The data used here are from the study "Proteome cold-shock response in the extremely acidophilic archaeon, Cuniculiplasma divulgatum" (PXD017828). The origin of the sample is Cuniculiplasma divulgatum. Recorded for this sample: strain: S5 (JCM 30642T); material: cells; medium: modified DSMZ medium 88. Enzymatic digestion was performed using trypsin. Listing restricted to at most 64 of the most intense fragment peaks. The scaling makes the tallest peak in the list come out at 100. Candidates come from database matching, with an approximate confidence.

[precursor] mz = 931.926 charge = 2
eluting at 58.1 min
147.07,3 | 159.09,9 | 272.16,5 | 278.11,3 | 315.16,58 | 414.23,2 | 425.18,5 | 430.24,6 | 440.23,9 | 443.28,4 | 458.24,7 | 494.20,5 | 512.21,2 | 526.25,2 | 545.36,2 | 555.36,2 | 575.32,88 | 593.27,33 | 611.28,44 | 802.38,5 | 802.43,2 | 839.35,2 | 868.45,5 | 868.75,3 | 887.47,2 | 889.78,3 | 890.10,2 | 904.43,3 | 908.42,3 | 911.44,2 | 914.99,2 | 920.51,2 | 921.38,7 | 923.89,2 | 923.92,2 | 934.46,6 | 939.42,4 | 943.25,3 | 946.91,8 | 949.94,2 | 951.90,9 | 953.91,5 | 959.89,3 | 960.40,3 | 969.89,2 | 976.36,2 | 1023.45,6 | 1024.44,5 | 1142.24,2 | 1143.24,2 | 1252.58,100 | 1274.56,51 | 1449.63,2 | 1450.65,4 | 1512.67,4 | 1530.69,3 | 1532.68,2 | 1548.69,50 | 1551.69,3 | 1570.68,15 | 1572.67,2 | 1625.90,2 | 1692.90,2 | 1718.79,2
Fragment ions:
- y12, 1252.58
- y3, 315.16
- b14, 1548.69
- b5, 611.28
- b5-H2O, 593.27
- b9, 1023.45
- b4-H2O, 494.20
- b3, 425.18
- y1, 147.07
- b14-H2O, 1530.69
- b2, 278.11
- y4, 414.23
- b4, 512.21
- b13, 1449.63
- y9, 911.44
- y5-NH3, 526.25
Best match: YNFSVPEDAPAEEVPAQ [99%]
Modified residues: none; Monoisotopic mass: 1861.8370 Da; Species: Cuniculiplasma divulgatum; Measured neutral mass: 1861.837 Da; Order not shown by the fragments: Y1-N2, P6-D8, P10-E13, P15-A16